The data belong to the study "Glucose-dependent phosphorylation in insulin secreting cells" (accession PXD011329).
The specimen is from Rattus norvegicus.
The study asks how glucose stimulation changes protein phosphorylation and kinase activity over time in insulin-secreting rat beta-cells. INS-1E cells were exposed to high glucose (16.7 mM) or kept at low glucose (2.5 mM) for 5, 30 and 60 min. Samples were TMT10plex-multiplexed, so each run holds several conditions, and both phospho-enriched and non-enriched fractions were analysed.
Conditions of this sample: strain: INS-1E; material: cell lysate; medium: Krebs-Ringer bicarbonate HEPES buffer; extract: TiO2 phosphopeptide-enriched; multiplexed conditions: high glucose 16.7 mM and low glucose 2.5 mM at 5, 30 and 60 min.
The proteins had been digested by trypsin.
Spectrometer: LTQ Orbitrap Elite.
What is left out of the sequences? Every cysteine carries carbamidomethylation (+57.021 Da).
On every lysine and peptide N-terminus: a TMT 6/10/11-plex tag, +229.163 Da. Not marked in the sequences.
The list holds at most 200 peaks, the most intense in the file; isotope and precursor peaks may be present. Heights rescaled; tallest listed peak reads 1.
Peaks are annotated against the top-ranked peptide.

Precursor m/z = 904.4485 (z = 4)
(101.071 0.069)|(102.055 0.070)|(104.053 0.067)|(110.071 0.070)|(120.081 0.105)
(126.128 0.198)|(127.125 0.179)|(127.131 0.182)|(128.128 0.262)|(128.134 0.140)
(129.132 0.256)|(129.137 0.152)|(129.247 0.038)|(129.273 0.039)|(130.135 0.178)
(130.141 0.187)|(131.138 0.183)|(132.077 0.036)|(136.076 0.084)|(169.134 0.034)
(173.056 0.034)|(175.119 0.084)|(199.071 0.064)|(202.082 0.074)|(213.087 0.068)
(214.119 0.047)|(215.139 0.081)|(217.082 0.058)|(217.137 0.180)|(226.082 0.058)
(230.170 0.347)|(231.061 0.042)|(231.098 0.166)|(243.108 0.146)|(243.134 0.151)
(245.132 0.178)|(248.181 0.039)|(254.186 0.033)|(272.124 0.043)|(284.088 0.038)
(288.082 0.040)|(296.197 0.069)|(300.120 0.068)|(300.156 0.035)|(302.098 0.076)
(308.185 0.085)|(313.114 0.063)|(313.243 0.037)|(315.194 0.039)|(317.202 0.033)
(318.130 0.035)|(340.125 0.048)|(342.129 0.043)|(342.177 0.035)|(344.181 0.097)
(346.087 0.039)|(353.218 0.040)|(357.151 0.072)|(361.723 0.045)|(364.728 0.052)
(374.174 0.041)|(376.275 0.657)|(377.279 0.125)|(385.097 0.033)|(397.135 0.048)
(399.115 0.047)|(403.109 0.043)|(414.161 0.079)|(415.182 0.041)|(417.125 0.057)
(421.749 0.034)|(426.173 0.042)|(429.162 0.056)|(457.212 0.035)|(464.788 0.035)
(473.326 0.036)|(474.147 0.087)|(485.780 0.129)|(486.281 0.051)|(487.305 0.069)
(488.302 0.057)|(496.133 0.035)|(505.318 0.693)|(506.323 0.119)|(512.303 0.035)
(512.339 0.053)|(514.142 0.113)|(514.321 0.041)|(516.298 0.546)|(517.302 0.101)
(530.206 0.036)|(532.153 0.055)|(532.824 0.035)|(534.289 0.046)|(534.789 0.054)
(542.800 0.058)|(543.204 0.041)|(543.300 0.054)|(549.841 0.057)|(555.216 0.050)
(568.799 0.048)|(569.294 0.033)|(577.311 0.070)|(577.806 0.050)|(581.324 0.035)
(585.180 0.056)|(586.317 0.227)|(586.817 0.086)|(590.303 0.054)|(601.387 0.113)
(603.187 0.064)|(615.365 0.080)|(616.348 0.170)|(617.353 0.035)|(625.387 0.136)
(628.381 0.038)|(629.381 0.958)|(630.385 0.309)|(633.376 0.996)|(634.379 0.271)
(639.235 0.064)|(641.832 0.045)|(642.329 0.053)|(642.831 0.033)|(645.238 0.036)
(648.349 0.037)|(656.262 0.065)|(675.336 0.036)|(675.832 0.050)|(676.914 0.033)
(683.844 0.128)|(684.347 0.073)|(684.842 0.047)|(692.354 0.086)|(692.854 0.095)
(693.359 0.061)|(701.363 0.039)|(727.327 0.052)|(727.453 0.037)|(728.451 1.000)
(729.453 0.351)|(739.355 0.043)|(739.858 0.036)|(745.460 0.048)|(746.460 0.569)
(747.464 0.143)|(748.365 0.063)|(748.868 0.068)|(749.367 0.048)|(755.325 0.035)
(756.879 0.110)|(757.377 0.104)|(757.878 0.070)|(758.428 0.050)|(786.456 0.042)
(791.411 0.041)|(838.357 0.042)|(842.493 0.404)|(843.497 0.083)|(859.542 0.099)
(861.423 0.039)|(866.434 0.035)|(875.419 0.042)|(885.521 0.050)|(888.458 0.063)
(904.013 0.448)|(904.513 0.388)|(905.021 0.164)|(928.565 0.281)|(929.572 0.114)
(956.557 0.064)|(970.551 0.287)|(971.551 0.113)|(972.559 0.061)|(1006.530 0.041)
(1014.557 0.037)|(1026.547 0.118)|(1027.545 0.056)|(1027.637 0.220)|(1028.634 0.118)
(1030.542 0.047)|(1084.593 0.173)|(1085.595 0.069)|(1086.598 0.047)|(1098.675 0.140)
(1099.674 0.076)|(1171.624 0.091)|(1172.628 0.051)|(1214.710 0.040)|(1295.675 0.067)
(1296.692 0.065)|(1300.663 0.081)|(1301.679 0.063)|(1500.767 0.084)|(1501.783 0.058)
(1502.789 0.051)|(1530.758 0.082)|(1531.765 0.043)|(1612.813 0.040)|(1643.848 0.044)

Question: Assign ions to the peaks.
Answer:
728.451 → b5
633.376 → y3
629.381 → b4
505.318 → y2
376.275 → y1
746.460 → y4
516.298 → b3
842.493 → b6
729.453 → b5 iso1
230.170 → cleaved tag
630.385 → b4 iso1
970.551 → b7
928.565 → y6-98
634.379 → y3 iso1
128.128 → reporter
129.132 → reporter
1027.637 → y7-98
126.128 → reporter
130.141 → reporter
131.138 → reporter
127.131 → reporter
217.137 → int LM-28
127.125 → reporter
130.135 → reporter
245.132 → int LM
1084.593 → b8
616.348 → y3-17
231.098 → int ET
129.137 → reporter
243.134 → int EL
243.108 → int NQ
747.464 → y4 iso1
128.134 → reporter
1098.675 → y8-98
377.279 → y1 iso1
506.323 → y2 iso1
1028.634 → y7-98 iso1
1026.547 → y6
929.572 → y6-98 iso1
601.387 → a4
971.551 → b7 iso1
517.302 → b3 iso1
859.542 → y5
344.181 → int TEL
1171.624 → b9
308.185 → y3-18(2+)
1500.767 → y12-98
843.497 → b6 iso1
1530.758 → b12
215.139 → int EL-28
1300.663 → b10
615.365 → y3-18
1099.674 → y8-98 iso1
302.098 → int EGD
202.082 → int NS
357.151 → int NQN
102.055 → Imm-E
101.071 → Imm-Q
487.305 → y2-18
1085.595 → b8 iso1
213.087 → int ET-18
300.120 → int SET-18
104.053 → Imm-M
199.071 → int SE-18
972.559 → b7 iso2
217.082 → int SE
1501.783 → y12-98 iso1
488.302 → a3
549.841 → y8-98(2+)
417.125 → int EGDD
1027.545 → y6 iso1
364.728 → y4-18(2+)
1502.789 → y12-98 iso2
1172.628 → b9 iso1
214.119 → int VN
1086.598 → b8 iso2
1643.848 → b13
403.109 → int GDDD
1531.765 → b12 iso1
231.061 → int DD
514.321 → y7-98(2+)
415.182 → int LEGD
374.174 → int ELM
288.082 → int GDD
346.087 → int DDD
284.088 → int EGD-18
617.353 → y3-17 iso1
318.130 → int SET
300.156 → int LEG
342.177 → int VNQ
464.788 → y6-98(2+)
173.056 → int GD
317.202 → b1

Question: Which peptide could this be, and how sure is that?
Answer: SQAIVNQNSETELMLEGDDDAVS(+79.97)LLQEK (prob. 99%)